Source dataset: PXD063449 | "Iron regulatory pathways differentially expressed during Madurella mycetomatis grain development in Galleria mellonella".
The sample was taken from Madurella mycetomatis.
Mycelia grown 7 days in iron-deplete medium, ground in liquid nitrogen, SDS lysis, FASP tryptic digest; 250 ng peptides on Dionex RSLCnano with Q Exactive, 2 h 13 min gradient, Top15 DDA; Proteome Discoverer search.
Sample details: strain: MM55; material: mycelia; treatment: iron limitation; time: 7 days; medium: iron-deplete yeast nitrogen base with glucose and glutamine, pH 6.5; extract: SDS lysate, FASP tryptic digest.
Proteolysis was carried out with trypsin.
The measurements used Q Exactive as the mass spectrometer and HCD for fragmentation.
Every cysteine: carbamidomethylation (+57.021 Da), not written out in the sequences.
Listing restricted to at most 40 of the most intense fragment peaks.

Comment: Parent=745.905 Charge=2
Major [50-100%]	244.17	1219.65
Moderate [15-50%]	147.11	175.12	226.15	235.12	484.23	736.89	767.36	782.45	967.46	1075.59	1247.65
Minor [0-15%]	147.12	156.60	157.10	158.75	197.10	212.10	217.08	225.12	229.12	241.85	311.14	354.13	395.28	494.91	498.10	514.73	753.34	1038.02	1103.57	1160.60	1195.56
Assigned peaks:
- 147.11: y1 +K
- 244.17: y2 +P
- 782.45: b7
- 1103.57: b10 +SSF
- 1160.60: b11 +G
- 1247.65: b12 +S
- 226.15: y2-H2O
- 197.10: b2-NH3
- 311.14: b3-NH3
- 1075.59: a10
- 1219.65: a12
- 736.89: parent-H2O²⁺
Peptide: GRNVLIESSFGSPK, probability 90%
Mods: none | Bonds covered: 5 of 13 | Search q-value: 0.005 | Neutral mass: 1489.795 Da